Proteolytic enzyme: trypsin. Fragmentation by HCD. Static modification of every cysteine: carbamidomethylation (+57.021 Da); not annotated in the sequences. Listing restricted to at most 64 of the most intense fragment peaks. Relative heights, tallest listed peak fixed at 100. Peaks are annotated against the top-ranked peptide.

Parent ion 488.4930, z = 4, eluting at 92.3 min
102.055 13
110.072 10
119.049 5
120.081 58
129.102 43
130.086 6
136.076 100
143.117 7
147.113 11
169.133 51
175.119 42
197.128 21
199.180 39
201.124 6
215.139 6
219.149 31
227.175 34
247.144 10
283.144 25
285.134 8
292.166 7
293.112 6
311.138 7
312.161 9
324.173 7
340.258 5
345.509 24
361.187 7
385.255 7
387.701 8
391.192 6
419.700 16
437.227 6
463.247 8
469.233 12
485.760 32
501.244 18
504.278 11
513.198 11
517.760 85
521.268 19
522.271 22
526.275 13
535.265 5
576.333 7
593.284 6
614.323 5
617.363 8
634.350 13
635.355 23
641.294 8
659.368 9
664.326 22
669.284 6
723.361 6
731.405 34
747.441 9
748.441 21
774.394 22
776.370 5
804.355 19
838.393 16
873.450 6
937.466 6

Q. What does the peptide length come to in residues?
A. It contains 15 residues.

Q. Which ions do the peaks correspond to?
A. 175.119 y1 | 463.247 y3 | 576.333 y4 | 723.361 y5 | 838.393 y6 | 419.700 y6++ | 937.466 y7 | 469.233 y7++ | 517.760 y8++ | 345.509 y8+++ | 292.166 b2 | 804.355 b6 | 659.368 y5-CH4SO | 774.394 y6-CH4SO | 387.701 y6-CH4SO++ | 485.760 y8-CH4SO++ | 513.198 int YGYE | 102.055 immonium E | 136.076 immonium Y

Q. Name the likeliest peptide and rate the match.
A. YKYGYEIPVDM(ox)LCKR
Reliability: confident, 99%

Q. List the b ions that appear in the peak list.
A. b2 and b6.

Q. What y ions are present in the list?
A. y1, y3, y4, y5, y6, y7 and y8.

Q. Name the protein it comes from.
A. Proteasome subunit alpha type-6 (PSMA6, P60900), residues 103 to 117.

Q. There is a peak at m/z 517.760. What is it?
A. m/z 517.760, ion y8++, the last 8 residues (PVDMLCKR), charge 2+.